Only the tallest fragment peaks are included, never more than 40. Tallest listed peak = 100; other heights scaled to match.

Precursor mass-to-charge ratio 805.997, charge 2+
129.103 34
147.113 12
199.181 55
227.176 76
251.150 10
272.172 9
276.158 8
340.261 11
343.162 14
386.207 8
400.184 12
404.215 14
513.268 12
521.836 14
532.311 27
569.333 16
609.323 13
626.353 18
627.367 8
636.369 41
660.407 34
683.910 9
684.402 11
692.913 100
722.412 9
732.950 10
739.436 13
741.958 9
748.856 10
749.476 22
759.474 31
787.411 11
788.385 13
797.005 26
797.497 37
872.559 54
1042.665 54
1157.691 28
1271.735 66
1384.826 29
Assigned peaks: y1 +K (147.113), y2 +E (276.158), y3 +Q (404.215), y4 +K (532.311), y5 +K (660.407), y6 +V (759.474), y7 +I (872.559), y9 +GI (1042.665), y9++ (521.836), y10 +D (1157.691), y11 +N (1271.735), y11++ (636.369), y12 +I (1384.826), y12++ (692.913), b2 +LL (227.176), b3 +I (340.261), b5 +ND (569.333), b6 +G (626.353), b7 +I (739.436), b13++ (732.950), y1-H2O (129.103), y3-H2O (386.207), y11-H2O++ (627.367), y12-H2O++ (683.910), y12-NH3++ (684.402), b6-NH3 (609.323), b7-NH3 (722.412), a2 (199.181), int IND (343.162), int INDG (400.184)
Call: LLINDGIIVKKQEK
Conf.: near certain, 99%
Modified residues: none; Formula: C73H131N19O21; Share of listed intensity explained: 84%; Bonds covered: 12 of 13; Taxon: Methanococcus maripaludis; Neutral mass: 1609.979 Da

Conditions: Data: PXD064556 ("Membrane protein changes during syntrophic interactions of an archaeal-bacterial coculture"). The study's record names Nitratidesulfovibrio vulgaris str. Hildenborough and Methanococcus maripaludis S2. The sample: treatment: monoculture; material: whole cells; medium: CCMA medium, anaerobic, 37 °C; time: stationary phase. For digestion, trypsin was used. The instrument was Orbitrap Exploris 480, and the fragmentation method was HCD.